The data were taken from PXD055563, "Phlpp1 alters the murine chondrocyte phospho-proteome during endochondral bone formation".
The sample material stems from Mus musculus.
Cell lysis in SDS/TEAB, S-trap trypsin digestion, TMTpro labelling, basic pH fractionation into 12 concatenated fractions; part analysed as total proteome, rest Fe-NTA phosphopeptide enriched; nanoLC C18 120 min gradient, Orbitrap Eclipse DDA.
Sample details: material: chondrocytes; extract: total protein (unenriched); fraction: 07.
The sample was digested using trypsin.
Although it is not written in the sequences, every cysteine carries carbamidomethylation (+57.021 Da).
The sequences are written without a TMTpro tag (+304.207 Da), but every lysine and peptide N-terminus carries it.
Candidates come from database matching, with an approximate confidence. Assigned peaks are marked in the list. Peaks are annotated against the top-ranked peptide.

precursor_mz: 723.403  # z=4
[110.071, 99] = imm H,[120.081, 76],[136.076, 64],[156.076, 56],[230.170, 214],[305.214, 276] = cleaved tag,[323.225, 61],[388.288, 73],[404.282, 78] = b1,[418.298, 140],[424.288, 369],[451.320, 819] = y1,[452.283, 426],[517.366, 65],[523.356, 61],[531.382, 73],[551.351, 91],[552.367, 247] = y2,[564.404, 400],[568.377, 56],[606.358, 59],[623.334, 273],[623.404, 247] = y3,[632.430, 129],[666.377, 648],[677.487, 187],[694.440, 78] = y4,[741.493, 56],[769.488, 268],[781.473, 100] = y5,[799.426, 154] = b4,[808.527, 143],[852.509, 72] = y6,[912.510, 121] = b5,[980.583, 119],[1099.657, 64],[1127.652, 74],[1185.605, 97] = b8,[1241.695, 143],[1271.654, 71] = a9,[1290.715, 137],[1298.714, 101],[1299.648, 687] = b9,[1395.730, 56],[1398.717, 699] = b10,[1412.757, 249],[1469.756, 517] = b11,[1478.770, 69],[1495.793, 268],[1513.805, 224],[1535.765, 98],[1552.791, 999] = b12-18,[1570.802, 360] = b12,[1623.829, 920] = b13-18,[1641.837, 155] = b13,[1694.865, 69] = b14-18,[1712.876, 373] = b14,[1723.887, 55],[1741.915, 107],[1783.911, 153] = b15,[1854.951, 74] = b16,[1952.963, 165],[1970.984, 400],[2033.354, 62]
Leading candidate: VEHEISEGNVATAAAAALASAATK, secure, 99%
PTMs: only the fixed ones
Elemental formula: C112[13C]14H210N30[15N]4O42
Calculated monoisotopic mass: 2889.5693 Da
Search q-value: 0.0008
Taxon: Mus musculus
Precursor neutral mass: 2889.583 Da